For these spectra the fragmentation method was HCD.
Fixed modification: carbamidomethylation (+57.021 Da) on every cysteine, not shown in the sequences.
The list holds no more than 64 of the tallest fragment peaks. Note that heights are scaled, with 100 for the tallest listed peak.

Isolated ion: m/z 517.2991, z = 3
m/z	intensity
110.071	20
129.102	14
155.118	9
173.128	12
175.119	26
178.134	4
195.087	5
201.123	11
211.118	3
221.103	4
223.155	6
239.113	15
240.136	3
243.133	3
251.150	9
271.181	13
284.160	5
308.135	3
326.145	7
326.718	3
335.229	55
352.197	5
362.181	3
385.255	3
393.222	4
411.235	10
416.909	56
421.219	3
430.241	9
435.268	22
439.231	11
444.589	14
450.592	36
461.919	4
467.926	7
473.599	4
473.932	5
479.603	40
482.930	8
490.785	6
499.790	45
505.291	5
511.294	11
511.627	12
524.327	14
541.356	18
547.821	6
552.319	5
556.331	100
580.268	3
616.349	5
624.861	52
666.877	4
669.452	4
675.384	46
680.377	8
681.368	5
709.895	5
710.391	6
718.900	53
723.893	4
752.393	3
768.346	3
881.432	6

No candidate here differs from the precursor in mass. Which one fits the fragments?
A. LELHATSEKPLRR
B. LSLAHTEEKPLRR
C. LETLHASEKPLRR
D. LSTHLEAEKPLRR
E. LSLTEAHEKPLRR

D: LSTHLEAEKPLRR. The counts of b and y ions that match are 9 for A, 10 for B, 9 for C, 15 for D and 10 for E.

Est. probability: 99%
Fragment assignments:
y1 +R: 175.12
y4 +PLR: 541.36
y4++: 271.18
y5 +K: 669.45
y5++: 335.23
y7++ +AE: 435.27
y8++ +E: 499.79
y9++ +L: 556.33
y10++ +H: 624.86
y10+++: 416.91
y11++ +T: 675.38
y11+++: 450.59
y12++ +S: 718.90
y12+++: 479.60
b2 +LS: 201.12
b4 +TH: 439.23
b7 +LEA: 752.39
b8 +E: 881.43
y4-NH3: 524.33
y5-NH3++: 326.72
y8-H2O++: 490.79
y9-NH3++: 547.82
y10-NH3++: 616.35
y11-NH3++: 666.88
y12-H2O++: 709.90
y12-NH3++: 710.39
b3-H2O: 284.16
b4-H2O: 421.22
a2: 173.13
a4: 411.24
precursor-H2O+++: 511.29
precursor-NH3+++: 511.63
internal TH-CO: 211.12
internal TH-H2O: 221.10
internal HL-CO: 223.16
internal TH: 239.11
internal LE: 243.13
internal HL: 251.15
internal STH-H2O: 308.14
internal STH: 326.15
internal THL: 352.20
H immonium: 110.07